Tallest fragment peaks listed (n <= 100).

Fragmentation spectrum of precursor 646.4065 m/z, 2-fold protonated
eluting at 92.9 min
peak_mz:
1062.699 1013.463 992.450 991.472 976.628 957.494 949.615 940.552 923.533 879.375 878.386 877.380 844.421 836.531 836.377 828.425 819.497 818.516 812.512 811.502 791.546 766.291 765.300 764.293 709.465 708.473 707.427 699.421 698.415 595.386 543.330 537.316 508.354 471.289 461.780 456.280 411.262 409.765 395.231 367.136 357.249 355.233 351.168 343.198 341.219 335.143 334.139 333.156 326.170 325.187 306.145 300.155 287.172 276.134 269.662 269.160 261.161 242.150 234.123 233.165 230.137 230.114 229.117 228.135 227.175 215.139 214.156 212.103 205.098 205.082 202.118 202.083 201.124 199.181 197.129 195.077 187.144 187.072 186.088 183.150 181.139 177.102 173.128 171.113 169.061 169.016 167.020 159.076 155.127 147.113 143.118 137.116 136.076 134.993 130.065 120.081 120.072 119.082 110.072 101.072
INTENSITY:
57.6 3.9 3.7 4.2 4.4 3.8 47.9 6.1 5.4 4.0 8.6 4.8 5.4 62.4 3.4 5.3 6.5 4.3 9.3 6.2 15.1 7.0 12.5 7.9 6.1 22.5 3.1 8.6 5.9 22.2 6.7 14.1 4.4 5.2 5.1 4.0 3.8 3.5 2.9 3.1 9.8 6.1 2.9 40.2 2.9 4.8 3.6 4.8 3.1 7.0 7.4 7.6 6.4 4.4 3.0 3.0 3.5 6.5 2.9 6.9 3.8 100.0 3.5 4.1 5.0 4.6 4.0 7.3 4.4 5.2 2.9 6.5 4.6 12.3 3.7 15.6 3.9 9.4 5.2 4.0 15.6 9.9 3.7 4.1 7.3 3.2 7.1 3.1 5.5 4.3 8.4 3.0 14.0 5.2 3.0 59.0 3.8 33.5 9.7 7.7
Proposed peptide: TQLIQLSTLLR(+6.02) - 99%
Error: +1.4 ppm
Bond coverage: 7 of 10
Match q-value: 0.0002
From protein: TBC1 domain family member 15 (TBC1D15, Q8TC07)
Position in protein: 497-507
Organism: Homo sapiens
Neutral mass: 1290.798 Da
Order taken from the database: T1-Q2, T8-L10
Peak annotations: 181.139 is y1, 508.354 is y4, 595.386 is y5, 708.473 is y6, 836.531 is y7, 949.615 is y8, 1062.699 is y9, 230.114 is b2, 343.198 is b3, 456.280 is b4, 818.516 is y7-H2O, 819.497 is y7-NH3, 409.765 is y7-H2O++, 212.103 is b2-H2O, 325.187 is b3-H2O, 326.170 is b3-NH3, 202.118 is a2, 173.128 is internal-LS-CO, 187.144 is internal-TL-CO, 197.129 is internal-TL-H2O, 199.181 is internal-LI-CO, 201.124 is internal-LS, 214.156 is internal-QL-CO, 215.139 is internal-TL, 227.175 is internal-LI, 242.150 is internal-QL, 355.233 is internal-QLI, 101.072 is immonium Q

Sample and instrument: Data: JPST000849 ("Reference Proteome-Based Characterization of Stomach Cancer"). Material from Homo sapiens was analysed. Quantitative proteomic characterization of stomach (gastric) cancer cell lines using a SILAC-labelled reference proteome as an internal standard. Several gastric cancer cell lines (SNU-1, SNU-5, SNU-16, MKN-45, MKN-74) were analysed with replicates and peptide fractionation. Sample details: strain: SNU-1; material: cells; health: stomach cancer; fraction: fraction 7. Digested with trypsin. MS2 spectra: HCD, acquired on Q Exactive.